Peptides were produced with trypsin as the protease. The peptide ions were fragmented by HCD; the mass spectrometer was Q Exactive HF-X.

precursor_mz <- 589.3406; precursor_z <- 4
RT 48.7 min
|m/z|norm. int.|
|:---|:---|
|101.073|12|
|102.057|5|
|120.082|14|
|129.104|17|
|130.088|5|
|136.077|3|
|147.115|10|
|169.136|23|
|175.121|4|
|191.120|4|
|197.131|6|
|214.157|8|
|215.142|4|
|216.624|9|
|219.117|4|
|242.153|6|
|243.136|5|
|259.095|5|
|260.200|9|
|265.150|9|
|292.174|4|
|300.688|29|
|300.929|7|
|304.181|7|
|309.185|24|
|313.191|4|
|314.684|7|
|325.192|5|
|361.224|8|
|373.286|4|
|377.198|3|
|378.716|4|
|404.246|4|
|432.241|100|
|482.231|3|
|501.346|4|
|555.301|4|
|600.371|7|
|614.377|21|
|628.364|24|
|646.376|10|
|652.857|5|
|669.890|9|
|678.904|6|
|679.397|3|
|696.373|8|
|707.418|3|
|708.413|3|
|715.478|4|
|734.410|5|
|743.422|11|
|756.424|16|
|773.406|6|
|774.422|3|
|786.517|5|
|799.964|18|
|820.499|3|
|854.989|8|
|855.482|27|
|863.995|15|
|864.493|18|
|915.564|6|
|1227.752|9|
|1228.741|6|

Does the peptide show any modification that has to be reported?
No, there is none to report.

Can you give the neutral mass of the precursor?
A neutral mass of 2353.333 Da follows from (m/z − 1.00728) × 4.

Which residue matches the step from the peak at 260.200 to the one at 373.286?
Here the gap is 113.086, a match for leucine or isoleucine (L/I) with its residue mass of 113.084.

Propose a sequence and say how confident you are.
RFQPVQIEEPSKEATIQILK 99%

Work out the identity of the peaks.
147.115 -> y(1) | 260.200 -> y(2) | 373.286 -> y(3) | 501.346 -> y(4) | 715.478 -> y(6) | 786.517 -> y(7) | 915.564 -> y(8) | 1227.752 -> y(11) | 614.377 -> y(11) 2+ | 678.904 -> y(12) 2+ | 743.422 -> y(13) 2+ | 799.964 -> y(14) 2+ | 863.995 -> y(15) 2+ | 304.181 -> b(2) | 432.241 -> b(3) | 216.624 -> b(3) 2+ | 265.150 -> b(4) 2+ | 628.364 -> b(5) | 314.684 -> b(5) 2+ | 756.424 -> b(6) | 378.716 -> b(6) 2+ | 129.104 -> y(1)-H2O | 130.088 -> y(1)-NH3 | 669.890 -> y(12)-H2O 2+ | 734.410 -> y(13)-H2O 2+ | 854.989 -> y(15)-H2O 2+ | 855.482 -> y(15)-NH3 2+ | 555.301 -> b(9)-H2O 2+ | 404.246 -> a(3) | 600.371 -> a(5) | 169.136 -> internal PV-CO | 197.131 -> internal PV | 214.157 -> internal QI-CO | 215.142 -> internal TI | 242.153 -> internal QI | 243.136 -> internal IE | 259.095 -> internal EE | 313.191 -> internal PSK | 325.192 -> internal QPV | 101.073 -> imm(Q) | 102.057 -> imm(E) | 120.082 -> imm(F) | 864.493 -> y(15) 2+ isotope

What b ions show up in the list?
b2, b3, b4, b5 and b6.